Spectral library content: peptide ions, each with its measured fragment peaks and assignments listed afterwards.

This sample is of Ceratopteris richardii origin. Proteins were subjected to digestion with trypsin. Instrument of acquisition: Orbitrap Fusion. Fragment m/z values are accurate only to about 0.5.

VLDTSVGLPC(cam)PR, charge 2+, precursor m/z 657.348
529.23 = 100 = y4
648.47 = 100 = prec-H2O 2+
1028.58 = 72
639.28 = 72
699.38 = 61 = y6
645.31 = 59
785.43 = 53 = b8
615.22 = 40 = b6
767.61 = 36
647.78 = 33
1029.73 = 30
630.66 = 30
798.44 = 25 = y7
602.66 = 23
642.07 = 22
625.44 = 22
285.10 = 21
700.43 = 20 = y6 iso1
1069.45 = 19
530.21 = 18 = y4 iso1
516.47 = 18
595.44 = 18
628.66 = 18
749.43 = 17
640.07 = 17
1176.73 = 16
712.54 = 16
871.73 = 16
616.46 = 16
562.11 = 15
1070.64 = 15
412.46 = 15
643.91 = 15
1101.64 = 15 = y10
885.36 = 15 = y8
786.24 = 15 = b8 iso1
257.17 = 15
443.35 = 14 = y8 2+
541.94 = 14
1067.75 = 14
Estimated confidence: very strong, 99%

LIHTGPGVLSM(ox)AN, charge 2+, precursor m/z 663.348
645.35 = 100
453.91 = 98
653.87 = 80 = prec-H2O 2+
654.82 = 56
597.35 = 43 = b12 2+
596.00 = 40
551.03 = 38 = y5
644.12 = 28
796.43 = 25
583.55 = 23
1122.65 = 21 = b11
445.29 = 21
646.19 = 20
775.40 = 20 = b8
588.39 = 19
534.33 = 17
747.35 = 17
567.91 = 16
873.96 = 16
555.41 = 16
888.52 = 15 = b9
531.64 = 14
494.14 = 14 = a5
683.55 = 14
805.53 = 14
823.65 = 13
601.21 = 13 = b6-H2O
1109.52 = 12
640.16 = 12
928.46 = 12
632.07 = 12
770.34 = 12
962.45 = 11 = y10
522.28 = 11 = b5
625.62 = 11
887.51 = 11
863.35 = 11
817.89 = 10
618.34 = 10
641.99 = 10
Estimated confidence: very strong, 99%

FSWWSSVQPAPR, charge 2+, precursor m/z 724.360
706.16 = 100
707.06 = 78
841.52 = 71 = y8
440.24 = 71 = y4
638.51 = 64
568.48 = 55 = y5
715.42 = 47 = prec-H2O 2+
714.64 = 46
1008.47 = 40 = b8
712.65 = 39
585.57 = 37
631.88 = 30
671.22 = 29
617.61 = 28
653.40 = 28
704.27 = 25
607.38 = 25 = b4
697.27 = 25
990.47 = 23 = b8-H2O
702.12 = 21
688.57 = 21
862.25 = 20
754.45 = 20 = y7
694.59 = 20 = b5
905.42 = 20
683.28 = 19
1027.55 = 19 = y9
842.50 = 18 = y8 iso1
569.30 = 18 = y5 iso1
667.40 = 18 = y6
567.25 = 18
464.30 = 18
614.95 = 17
692.99 = 17
698.16 = 17
708.08 = 17
924.25 = 17
855.04 = 16
938.97 = 16
619.30 = 16
Estimated confidence: very strong, 99%